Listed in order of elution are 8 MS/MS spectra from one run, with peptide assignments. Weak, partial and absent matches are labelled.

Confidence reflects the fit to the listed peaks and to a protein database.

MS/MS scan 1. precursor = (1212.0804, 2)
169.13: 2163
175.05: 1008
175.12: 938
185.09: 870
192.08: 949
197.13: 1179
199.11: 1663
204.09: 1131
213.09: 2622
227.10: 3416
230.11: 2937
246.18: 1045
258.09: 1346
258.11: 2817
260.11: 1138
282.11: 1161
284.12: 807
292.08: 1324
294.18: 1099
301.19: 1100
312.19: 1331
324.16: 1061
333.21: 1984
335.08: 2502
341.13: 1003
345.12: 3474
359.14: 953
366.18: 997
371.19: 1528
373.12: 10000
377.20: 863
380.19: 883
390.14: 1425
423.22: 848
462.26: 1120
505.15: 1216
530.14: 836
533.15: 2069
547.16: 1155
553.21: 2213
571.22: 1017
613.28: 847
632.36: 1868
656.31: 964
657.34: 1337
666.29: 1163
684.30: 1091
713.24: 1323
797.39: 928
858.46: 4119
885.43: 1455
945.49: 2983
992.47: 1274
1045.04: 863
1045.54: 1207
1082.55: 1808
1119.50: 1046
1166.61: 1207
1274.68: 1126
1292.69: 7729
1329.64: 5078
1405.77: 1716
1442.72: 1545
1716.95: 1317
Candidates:
1) [+43.0058]-MC[+57.0215]PDC[+57.0215]PTLLPLHSPEGLESVK (probable)
Calculated monoisotopic mass: 2422.1331 Da; Mass error: +5.4 ppm; Stretches of unproven order: P3-D4, P6-L8, P10-L11, P14-E15, G16-L17, V20-K21
Ions assigned:
169.13: 2163 ?
175.05: 1008 b1
175.12: 938 ?
185.09: 870 ?
192.08: 949 ?
197.13: 1179 ?
199.11: 1663 ?
204.09: 1131 ?
213.09: 2622 ?
227.10: 3416 ?
230.11: 2937 ?
246.18: 1045 y2
258.09: 1346 ?
258.11: 2817 ?
260.11: 1138 ?
282.11: 1161 ?
284.12: 807 internal PEG
292.08: 1324 ?
294.18: 1099 internal PTL-18
301.19: 1100 ?
312.19: 1331 internal PTL
324.16: 1061 ?
333.21: 1984 y3
335.08: 2502 b2
341.13: 1003 internal C[+57.0215]PT-18
345.12: 3474 ?
359.14: 953 internal C[+57.0215]PT
366.18: 997 ?
371.19: 1528 ?
373.12: 10000 internal C[+57.0215]PD
377.20: 863 ?
380.19: 883 ?
390.14: 1425 ?
423.22: 848 ?
462.26: 1120 y4
505.15: 1216 ?
530.14: 836 ?
533.15: 2069 internal C[+57.0215]PDC[+57.0215]
547.16: 1155 b4
553.21: 2213 ?
571.22: 1017 internal PDC[+57.0215]PT
613.28: 847 internal PEGLES
632.36: 1868 y6
656.31: 964 ?
657.34: 1337 ?
666.29: 1163 ?
684.30: 1091 internal PDC[+57.0215]PTL
713.24: 1323 ?
797.39: 928 ?
858.46: 4119 y8
885.43: 1455 ?
945.49: 2983 y9
992.47: 1274 ?
1045.04: 863 y19^2
1045.54: 1207 y19^2 iso1
1082.55: 1808 y10
1119.50: 1046 ?
1166.61: 1207 ?
1274.68: 1126 y12-18
1292.69: 7729 y12
1329.64: 5078 ?
1405.77: 1716 y13
1442.72: 1545 ?
1716.95: 1317 y16

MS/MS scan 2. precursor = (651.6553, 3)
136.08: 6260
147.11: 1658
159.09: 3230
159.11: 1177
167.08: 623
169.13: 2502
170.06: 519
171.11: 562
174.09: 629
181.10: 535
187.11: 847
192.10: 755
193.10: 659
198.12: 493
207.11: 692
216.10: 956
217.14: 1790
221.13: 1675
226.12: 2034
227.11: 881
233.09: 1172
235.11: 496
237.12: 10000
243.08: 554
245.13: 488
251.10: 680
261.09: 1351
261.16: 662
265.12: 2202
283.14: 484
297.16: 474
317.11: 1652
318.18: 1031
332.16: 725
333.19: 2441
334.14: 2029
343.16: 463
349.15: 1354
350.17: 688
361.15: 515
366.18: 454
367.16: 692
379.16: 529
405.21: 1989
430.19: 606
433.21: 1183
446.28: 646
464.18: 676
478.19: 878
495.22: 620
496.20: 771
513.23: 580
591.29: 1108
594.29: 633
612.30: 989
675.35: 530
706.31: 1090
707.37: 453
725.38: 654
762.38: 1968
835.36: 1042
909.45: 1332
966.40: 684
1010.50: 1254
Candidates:
1) TYSVYSQLTFSNDLWK via the M+1 peak (secure)
Calculated monoisotopic mass: 1950.9363 Da; Stretches of unproven order: T1-Y2, S3-L8, N12-D13
Ions assigned:
136.08: 6260 Imm-Y
147.11: 1658 y1
159.09: 3230 Imm-W
159.11: 1177 internal SV-28
167.08: 623 ?
169.13: 2502 ?
170.06: 519 ?
171.11: 562 ?
174.09: 629 ?
181.10: 535 ?
187.11: 847 internal SV
192.10: 755 ?
193.10: 659 ?
198.12: 493 ?
207.11: 692 internal FS-28
216.10: 956 internal SQ
217.14: 1790 ?
221.13: 1675 ?
226.12: 2034 ?
227.11: 881 ?
233.09: 1172 ?
235.11: 496 internal FS
237.12: 10000 a2
243.08: 554 ?
245.13: 488 ?
251.10: 680 internal YS
261.09: 1351 ?
261.16: 662 ?
265.12: 2202 b2
283.14: 484 ?
297.16: 474 ?
317.11: 1652 internal SND
318.18: 1031 ?
332.16: 725 internal YSV-18
333.19: 2441 y2
334.14: 2029 b3-18
343.16: 463 internal NDL
349.15: 1354 internal FSN
350.17: 688 internal YSV
361.15: 515 internal YSQ-18
366.18: 454 ?
367.16: 692 ?
379.16: 529 internal YSQ
405.21: 1989 ?
430.19: 606 internal SNDL
433.21: 1183 b4-18
446.28: 646 y3
464.18: 676 internal FSND
478.19: 878 ?
495.22: 620 ?
496.20: 771 ?
513.23: 580 internal YSVY
591.29: 1108 ?
594.29: 633 ?
612.30: 989 ?
675.35: 530 y5
706.31: 1090 ?
707.37: 453 ?
725.38: 654 ?
762.38: 1968 y6
835.36: 1042 ?
909.45: 1332 y7
966.40: 684 ?
1010.50: 1254 y8

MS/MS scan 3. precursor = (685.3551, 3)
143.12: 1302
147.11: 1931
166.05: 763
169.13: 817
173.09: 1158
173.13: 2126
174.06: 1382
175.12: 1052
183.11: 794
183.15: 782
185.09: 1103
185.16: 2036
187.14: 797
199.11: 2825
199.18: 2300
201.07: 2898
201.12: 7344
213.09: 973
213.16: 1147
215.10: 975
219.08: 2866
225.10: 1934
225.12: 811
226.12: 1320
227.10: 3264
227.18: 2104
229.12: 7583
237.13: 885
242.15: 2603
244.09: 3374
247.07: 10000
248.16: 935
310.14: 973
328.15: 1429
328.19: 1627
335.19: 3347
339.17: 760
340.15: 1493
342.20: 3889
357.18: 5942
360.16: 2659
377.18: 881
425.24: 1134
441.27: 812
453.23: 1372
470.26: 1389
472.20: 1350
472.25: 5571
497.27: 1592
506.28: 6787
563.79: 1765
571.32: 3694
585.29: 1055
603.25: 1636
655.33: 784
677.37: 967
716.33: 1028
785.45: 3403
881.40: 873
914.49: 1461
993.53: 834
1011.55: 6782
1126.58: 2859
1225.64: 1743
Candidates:
1) MN[+0.9840]LQDLLVDPETIVHSTK (secure)
Calculated monoisotopic mass: 2053.0402 Da; Mass error: +1.6 ppm; Stretches of unproven order: M1-N2, Q4-D5, T12-I13
Ions assigned:
143.12: 1302 ?
147.11: 1931 y1
166.05: 763 ?
169.13: 817 ?
173.09: 1158 ?
173.13: 2126 ?
174.06: 1382 ?
175.12: 1052 ?
183.11: 794 ?
183.15: 782 ?
185.09: 1103 internal DP-28
185.16: 2036 internal LV-28
187.14: 797 ?
199.11: 2825 internal PE-28
199.18: 2300 internal LL-28
201.07: 2898 ?
201.12: 7344 internal N[+0.9840]L-28
213.09: 973 internal DP
213.16: 1147 internal LV
215.10: 975 internal VD
219.08: 2866 a2
225.10: 1934 internal HS
225.12: 811 ?
226.12: 1320 ?
227.10: 3264 internal PE
227.18: 2104 internal LL
229.12: 7583 internal N[+0.9840]L
237.13: 885 internal VH
242.15: 2603 internal LQ
244.09: 3374 internal QD
247.07: 10000 b2
248.16: 935 y2
310.14: 973 internal PET-18
328.15: 1429 internal PET
328.19: 1627 internal LVD
335.19: 3347 y3
339.17: 760 ?
340.15: 1493 ?
342.20: 3889 internal DLL
357.18: 5942 internal N[+0.9840]LQ
360.16: 2659 b3
377.18: 881 ?
425.24: 1134 internal LVDP
441.27: 812 internal DLLV
453.23: 1372 ?
470.26: 1389 internal LQDL
472.20: 1350 internal N[+0.9840]LQD
472.25: 5571 y4
497.27: 1592 y9-18^2
506.28: 6787 y9^2
563.79: 1765 y10^2
571.32: 3694 y5
585.29: 1055 ?
603.25: 1636 b5
655.33: 784 ?
677.37: 967 internal PETIVH
716.33: 1028 b6
785.45: 3403 y7
881.40: 873 ?
914.49: 1461 y8
993.53: 834 y9-18
1011.55: 6782 y9
1126.58: 2859 y10
1225.64: 1743 y11

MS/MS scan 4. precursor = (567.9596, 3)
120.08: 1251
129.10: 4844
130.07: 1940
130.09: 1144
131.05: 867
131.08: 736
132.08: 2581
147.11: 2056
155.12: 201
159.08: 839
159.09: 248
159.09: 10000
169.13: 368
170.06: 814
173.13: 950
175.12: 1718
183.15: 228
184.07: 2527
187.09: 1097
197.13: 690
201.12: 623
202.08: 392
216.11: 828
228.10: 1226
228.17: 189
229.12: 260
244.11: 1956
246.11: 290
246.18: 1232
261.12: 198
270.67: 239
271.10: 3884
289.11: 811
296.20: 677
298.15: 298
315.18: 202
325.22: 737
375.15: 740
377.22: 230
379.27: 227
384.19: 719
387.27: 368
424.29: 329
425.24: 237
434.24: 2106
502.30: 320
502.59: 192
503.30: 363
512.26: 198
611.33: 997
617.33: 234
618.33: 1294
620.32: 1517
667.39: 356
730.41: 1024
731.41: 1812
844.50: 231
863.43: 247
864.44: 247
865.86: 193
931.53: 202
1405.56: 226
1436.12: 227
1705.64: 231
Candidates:
1) [+43.0058]-GWKPVVEGWWGMVK (favoured)
Ions assigned:
120.08: 1251 ?
129.10: 4844 y1-18
130.07: 1940 ?
130.09: 1144 y1-17
131.05: 867 ?
131.08: 736 ?
132.08: 2581 ?
147.11: 2056 y1
155.12: 201 ?
159.08: 839 ?
159.09: 248 ?
159.09: 10000 Imm-W
169.13: 368 ?
170.06: 814 ?
173.13: 950 ?
175.12: 1718 ?
183.15: 228 ?
184.07: 2527 ?
187.09: 1097 ?
197.13: 690 ?
201.12: 623 ?
202.08: 392 ?
216.11: 828 ?
228.10: 1226 ?
228.17: 189 y2-18
229.12: 260 ?
244.11: 1956 ?
246.11: 290 ?
246.18: 1232 y2
261.12: 198 ?
270.67: 239 ?
271.10: 3884 ?
289.11: 811 ?
296.20: 677 internal PVV
298.15: 298 ?
315.18: 202 ?
325.22: 737 internal KPV
375.15: 740 internal WGM
377.22: 230 y3
379.27: 227 ?
384.19: 719 ?
387.27: 368 ?
424.29: 329 internal KPVV
425.24: 237 internal PVVE
434.24: 2106 y4
502.30: 320 ?
502.59: 192 ?
503.30: 363 ?
512.26: 198 b4
611.33: 997 b5
617.33: 234 ?
618.33: 1294 ?
620.32: 1517 y5
667.39: 356 ?
730.41: 1024 ?
731.41: 1812 ?
844.50: 231 ?
863.43: 247 y7
864.44: 247 y7 iso1
865.86: 193 ?
931.53: 202 ?
1405.56: 226 ?
1436.12: 227 ?
1705.64: 231 ?

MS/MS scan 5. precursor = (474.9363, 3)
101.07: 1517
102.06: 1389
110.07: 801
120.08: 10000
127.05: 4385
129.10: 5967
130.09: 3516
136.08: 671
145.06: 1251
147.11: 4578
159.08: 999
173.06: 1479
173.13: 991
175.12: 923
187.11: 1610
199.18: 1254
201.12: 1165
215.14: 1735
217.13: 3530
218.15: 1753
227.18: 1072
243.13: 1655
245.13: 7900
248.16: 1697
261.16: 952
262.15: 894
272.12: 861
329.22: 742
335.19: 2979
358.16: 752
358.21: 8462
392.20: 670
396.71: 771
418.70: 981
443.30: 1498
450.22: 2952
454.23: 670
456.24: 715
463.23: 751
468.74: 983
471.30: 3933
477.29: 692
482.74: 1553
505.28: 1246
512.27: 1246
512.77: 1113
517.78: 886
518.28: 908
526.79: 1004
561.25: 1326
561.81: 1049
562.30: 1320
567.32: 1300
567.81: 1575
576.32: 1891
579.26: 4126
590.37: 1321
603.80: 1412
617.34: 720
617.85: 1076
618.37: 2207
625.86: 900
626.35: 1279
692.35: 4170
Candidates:
1) PFLLFILEDSTK (secure)
Calculated monoisotopic mass: 1421.7806 Da; Mass error: +4.5 ppm; Stretches of unproven order: P1-F2
Ions assigned:
101.07: 1517 ?
102.06: 1389 Imm-E
110.07: 801 ?
120.08: 10000 Imm-F
127.05: 4385 ?
129.10: 5967 y1-18
130.09: 3516 y1-17
136.08: 671 ?
145.06: 1251 ?
147.11: 4578 y1
159.08: 999 ?
173.06: 1479 ?
173.13: 991 ?
175.12: 923 ?
187.11: 1610 ?
199.18: 1254 internal LL-28
201.12: 1165 ?
215.14: 1735 internal LE-28
217.13: 3530 a2
218.15: 1753 ?
227.18: 1072 internal LL
243.13: 1655 internal LE
245.13: 7900 b2
248.16: 1697 y2
261.16: 952 internal FL
262.15: 894 ?
272.12: 861 ?
329.22: 742 ?
335.19: 2979 y3
358.16: 752 internal LED
358.21: 8462 b3
392.20: 670 ?
396.71: 771 ?
418.70: 981 ?
443.30: 1498 a4
450.22: 2952 y4
454.23: 670 ?
456.24: 715 ?
463.23: 751 ?
468.74: 983 ?
471.30: 3933 b4
477.29: 692 ?
482.74: 1553 ?
505.28: 1246 ?
512.27: 1246 ?
512.77: 1113 ?
517.78: 886 ?
518.28: 908 ?
526.79: 1004 ?
561.25: 1326 y5-18
561.81: 1049 ?
562.30: 1320 ?
567.32: 1300 ?
567.81: 1575 ?
576.32: 1891 ?
579.26: 4126 y5
590.37: 1321 a5
603.80: 1412 ?
617.34: 720 ?
617.85: 1076 ?
618.37: 2207 b5
625.86: 900 ?
626.35: 1279 ?
692.35: 4170 y6

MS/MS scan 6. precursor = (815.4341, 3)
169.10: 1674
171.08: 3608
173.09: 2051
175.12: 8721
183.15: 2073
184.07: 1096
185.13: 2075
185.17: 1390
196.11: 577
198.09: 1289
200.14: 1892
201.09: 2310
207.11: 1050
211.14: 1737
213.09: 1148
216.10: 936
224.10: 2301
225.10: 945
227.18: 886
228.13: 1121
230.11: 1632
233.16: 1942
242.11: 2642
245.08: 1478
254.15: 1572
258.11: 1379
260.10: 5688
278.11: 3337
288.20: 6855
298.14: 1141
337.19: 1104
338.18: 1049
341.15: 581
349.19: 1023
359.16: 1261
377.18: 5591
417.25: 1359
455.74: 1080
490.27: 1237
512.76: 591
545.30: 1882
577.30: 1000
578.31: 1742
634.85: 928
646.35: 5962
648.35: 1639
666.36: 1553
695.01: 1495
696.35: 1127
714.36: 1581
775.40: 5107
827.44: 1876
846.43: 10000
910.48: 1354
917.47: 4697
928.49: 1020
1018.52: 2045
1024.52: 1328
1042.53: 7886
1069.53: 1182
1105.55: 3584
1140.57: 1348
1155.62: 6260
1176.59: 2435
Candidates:
1) [+43.0058]-SFVISHLTNILASTAAETQELR (probable)
Calculated monoisotopic mass: 2443.2707 Da; Mass error: +4.0 ppm; Stretches of unproven order: S1-F2
Ions assigned:
169.10: 1674 ?
171.08: 3608 ?
173.09: 2051 internal TA
175.12: 8721 y1
183.15: 2073 ?
184.07: 1096 ?
185.13: 2075 internal LA
185.17: 1390 ?
196.11: 577 ?
198.09: 1289 internal TN-18
200.14: 1892 internal NI-28
201.09: 2310 internal AE
207.11: 1050 ?
211.14: 1737 ?
213.09: 1148 ?
216.10: 936 internal TN
224.10: 2301 ?
225.10: 945 internal SH
227.18: 886 internal IL
228.13: 1121 internal NI
230.11: 1632 internal TQ
233.16: 1942 ?
242.11: 2642 ?
245.08: 1478 ?
254.15: 1572 ?
258.11: 1379 internal QE
260.10: 5688 b2-18
278.11: 3337 b2
288.20: 6855 y2
298.14: 1141 ?
337.19: 1104 ?
338.18: 1049 internal ISH
341.15: 581 internal ETQ-18
349.19: 1023 a3
359.16: 1261 internal ETQ
377.18: 5591 b3
417.25: 1359 y3
455.74: 1080 b8-18^2
490.27: 1237 b4
512.76: 591 b9-18^2
545.30: 1882 y4
577.30: 1000 b5
578.31: 1742 b10^2
634.85: 928 b11^2
646.35: 5962 y5
648.35: 1639 ?
666.36: 1553 ?
695.01: 1495 ?
696.35: 1127 b6-18
714.36: 1581 b6
775.40: 5107 y6
827.44: 1876 b7
846.43: 10000 y7
910.48: 1354 b8-18
917.47: 4697 y8
928.49: 1020 b8
1018.52: 2045 y9
1024.52: 1328 b9-18
1042.53: 7886 b9
1069.53: 1182 ?
1105.55: 3584 y10
1140.57: 1348 ?
1155.62: 6260 b10
1176.59: 2435 y11

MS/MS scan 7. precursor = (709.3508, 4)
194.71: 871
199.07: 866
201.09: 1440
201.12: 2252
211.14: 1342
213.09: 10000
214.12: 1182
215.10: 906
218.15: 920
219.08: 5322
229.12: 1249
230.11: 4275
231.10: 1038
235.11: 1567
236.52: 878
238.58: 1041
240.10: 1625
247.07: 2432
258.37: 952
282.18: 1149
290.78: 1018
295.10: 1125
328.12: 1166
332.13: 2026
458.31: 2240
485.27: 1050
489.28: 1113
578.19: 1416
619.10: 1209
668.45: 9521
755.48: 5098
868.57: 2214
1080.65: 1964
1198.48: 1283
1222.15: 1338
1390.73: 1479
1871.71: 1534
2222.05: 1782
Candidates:
1) DMDSFISAVEQAEESNPDLSPLALVR via the M+1 peak (uncertain)
Ions assigned:
194.71: 871 ?
199.07: 866 ?
201.09: 1440 ?
201.12: 2252 ?
211.14: 1342 ?
213.09: 10000 ?
214.12: 1182 ?
215.10: 906 ?
218.15: 920 ?
219.08: 5322 a2
229.12: 1249 ?
230.11: 4275 ?
231.10: 1038 ?
235.11: 1567 ?
236.52: 878 ?
238.58: 1041 ?
240.10: 1625 ?
247.07: 2432 b2
258.37: 952 ?
282.18: 1149 internal PLA
290.78: 1018 ?
295.10: 1125 ?
328.12: 1166 ?
332.13: 2026 ?
458.31: 2240 y4
485.27: 1050 ?
489.28: 1113 ?
578.19: 1416 b5-18
619.10: 1209 ?
668.45: 9521 y6
755.48: 5098 y7
868.57: 2214 y8
1080.65: 1964 y10
1198.48: 1283 ?
1222.15: 1338 ?
1390.73: 1479 ?
1871.71: 1534 ?
2222.05: 1782 ?

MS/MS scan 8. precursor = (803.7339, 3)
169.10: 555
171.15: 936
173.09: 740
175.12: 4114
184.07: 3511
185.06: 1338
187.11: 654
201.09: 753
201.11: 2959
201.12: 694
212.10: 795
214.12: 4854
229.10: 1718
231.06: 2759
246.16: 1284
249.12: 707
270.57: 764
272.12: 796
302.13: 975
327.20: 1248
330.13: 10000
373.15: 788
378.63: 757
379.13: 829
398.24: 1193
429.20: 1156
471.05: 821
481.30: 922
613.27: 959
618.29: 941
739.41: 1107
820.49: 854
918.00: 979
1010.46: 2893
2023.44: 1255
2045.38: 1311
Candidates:
1) DDVVIPMATETLLMEFEEVAR via the M+1 peak (probable)
Calculated monoisotopic mass: 2407.1651 Da; Stretches of unproven order: I5-L13, M14-V19
Ions assigned:
169.10: 555 ?
171.15: 936 ?
173.09: 740 ?
175.12: 4114 y1
184.07: 3511 ?
185.06: 1338 ?
187.11: 654 ?
201.09: 753 ?
201.11: 2959 ?
201.12: 694 ?
212.10: 795 ?
214.12: 4854 ?
229.10: 1718 ?
231.06: 2759 b2
246.16: 1284 y2
249.12: 707 ?
270.57: 764 ?
272.12: 796 ?
302.13: 975 a3
327.20: 1248 ?
330.13: 10000 b3
373.15: 788 ?
378.63: 757 ?
379.13: 829 ?
398.24: 1193 ?
429.20: 1156 b4
471.05: 821 ?
481.30: 922 ?
613.27: 959 ?
618.29: 941 ?
739.41: 1107 ?
820.49: 854 ?
918.00: 979 ?
1010.46: 2893 y8
2023.44: 1255 ?
2045.38: 1311 ?

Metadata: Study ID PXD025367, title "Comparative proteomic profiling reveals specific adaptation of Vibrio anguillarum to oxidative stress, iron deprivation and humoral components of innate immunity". The study examines how the fish pathogen Vibrio anguillarum adapts its proteome to conditions mimicking vibriosis: growth phase, oxidative stress, iron limitation and exposure to salmon serum (complement). Cell pellets and secretomes were profiled by label-free proteomics. Cultures in LB with 2% salt (LBs20) at 25°C harvested at several OD600 values or grown in M9va with salmon serum; pellet and secretome separated, bead homogenization, TCA precipitation, trypsin digestion, nanoLC-MS/MS on Ultimate 3000 with Q Exactive. Experimental condition: organism: Vibrio anguillarum. The protease here was trypsin. Which instrument and fragmentation? Q Exactive and HCD.